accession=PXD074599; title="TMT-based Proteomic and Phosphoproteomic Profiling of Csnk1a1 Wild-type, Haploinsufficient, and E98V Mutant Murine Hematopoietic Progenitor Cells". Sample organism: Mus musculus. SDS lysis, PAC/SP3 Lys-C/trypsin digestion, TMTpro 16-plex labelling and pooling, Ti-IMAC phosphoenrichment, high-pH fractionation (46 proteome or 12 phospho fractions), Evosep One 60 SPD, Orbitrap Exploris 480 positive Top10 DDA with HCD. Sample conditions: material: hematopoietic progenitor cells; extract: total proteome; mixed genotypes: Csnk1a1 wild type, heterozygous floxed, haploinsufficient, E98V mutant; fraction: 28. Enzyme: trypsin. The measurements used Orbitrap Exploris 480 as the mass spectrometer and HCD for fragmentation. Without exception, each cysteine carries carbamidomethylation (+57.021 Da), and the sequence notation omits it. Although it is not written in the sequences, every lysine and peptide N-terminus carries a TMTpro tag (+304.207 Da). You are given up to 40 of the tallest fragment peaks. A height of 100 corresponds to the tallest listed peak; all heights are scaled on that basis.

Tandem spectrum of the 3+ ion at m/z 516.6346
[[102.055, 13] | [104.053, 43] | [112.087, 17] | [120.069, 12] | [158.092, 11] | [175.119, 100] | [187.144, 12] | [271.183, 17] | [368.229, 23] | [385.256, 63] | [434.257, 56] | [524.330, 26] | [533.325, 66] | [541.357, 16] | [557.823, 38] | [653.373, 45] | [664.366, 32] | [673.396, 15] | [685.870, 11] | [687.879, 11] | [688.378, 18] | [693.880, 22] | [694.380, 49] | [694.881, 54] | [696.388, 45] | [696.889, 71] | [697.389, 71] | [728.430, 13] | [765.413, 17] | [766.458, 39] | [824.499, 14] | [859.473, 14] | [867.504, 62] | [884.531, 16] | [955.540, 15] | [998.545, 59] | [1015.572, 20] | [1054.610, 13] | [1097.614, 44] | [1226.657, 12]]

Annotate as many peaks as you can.
imm(E) = 102.055; imm(M) = 104.053; imm(R-NH3) = 112.087; y1-NH3 = 158.092; y1 = 175.119; y4^2+ = 271.183; y3-NH3 = 368.229; y3 = 385.256; b1 = 434.257; y4-NH3 = 524.330; b2 = 533.325; y4 = 541.357; y9^2+ = 557.823; y5-NH3 = 653.373; b3 = 664.366; b4 = 765.413; y6-NH3 = 766.458; y7-NH3 = 867.504; y7 = 884.531; y8-NH3 = 998.545; y8 = 1015.572; y9-NH3 = 1097.614

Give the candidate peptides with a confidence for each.
1. EVMTLERPLR (0.99)

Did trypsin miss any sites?
Missed sites: 0.

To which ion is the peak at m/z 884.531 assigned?
The peak at m/z 884.531 is y7: the last 7 residues (TLERPLR), charge 1+.

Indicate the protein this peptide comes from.
Phospholipid scramblase 1 (Plscr1, Q9JJ00), residues 180 to 189.